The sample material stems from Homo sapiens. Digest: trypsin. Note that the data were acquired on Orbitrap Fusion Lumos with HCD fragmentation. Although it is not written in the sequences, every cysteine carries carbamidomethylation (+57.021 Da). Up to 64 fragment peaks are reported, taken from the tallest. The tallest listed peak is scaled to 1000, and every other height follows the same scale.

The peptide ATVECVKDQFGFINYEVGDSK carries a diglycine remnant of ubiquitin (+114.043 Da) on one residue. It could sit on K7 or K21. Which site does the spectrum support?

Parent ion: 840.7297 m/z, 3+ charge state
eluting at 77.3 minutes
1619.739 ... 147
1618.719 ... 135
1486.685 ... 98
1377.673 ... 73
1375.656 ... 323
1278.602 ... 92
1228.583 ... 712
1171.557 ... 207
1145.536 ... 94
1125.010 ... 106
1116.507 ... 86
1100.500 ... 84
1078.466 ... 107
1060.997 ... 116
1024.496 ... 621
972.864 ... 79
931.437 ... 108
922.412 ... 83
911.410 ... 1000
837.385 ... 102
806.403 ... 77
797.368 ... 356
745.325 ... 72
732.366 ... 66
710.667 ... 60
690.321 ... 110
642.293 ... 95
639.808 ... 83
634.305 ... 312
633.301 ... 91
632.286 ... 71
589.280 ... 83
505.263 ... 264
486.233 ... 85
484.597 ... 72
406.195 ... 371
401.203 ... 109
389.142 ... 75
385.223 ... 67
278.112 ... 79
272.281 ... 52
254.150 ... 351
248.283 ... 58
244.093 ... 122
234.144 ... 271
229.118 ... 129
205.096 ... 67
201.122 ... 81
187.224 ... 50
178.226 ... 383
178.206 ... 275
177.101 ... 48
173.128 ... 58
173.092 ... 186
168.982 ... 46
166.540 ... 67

Localized to K7: ATVECVK(gg)DQFGFINYEVGDSK. Evidence: y4 at 406.195, y9 at 1024.496 and y11 at 1228.583. Fits K7. Does not fit K21.

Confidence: 99%
What each peak is: b2 = 173.092, internal-TV-CO = 173.128, internal-FG-CO = 177.101, internal-TV = 201.122, internal-FG = 205.096, internal-VE = 229.118, y2 = 234.144, internal-DQ = 244.093, b3-H2O = 254.150, internal-NY = 278.112, b4 = 401.203, y4 = 406.195, internal-K(gg)DQ = 486.233, y5 = 505.263, internal-K(gg)DQF = 633.301, y6 = 634.305, b6-H2O = 642.293, y7 = 797.368, y8 = 911.410, y9 = 1024.496, y18-NH3^2 = 1116.507, y18^2 = 1125.010, b9 = 1145.536, y10 = 1171.557, y11 = 1228.583, y12 = 1375.656, y13-NH3 = 1486.685, y14 = 1618.719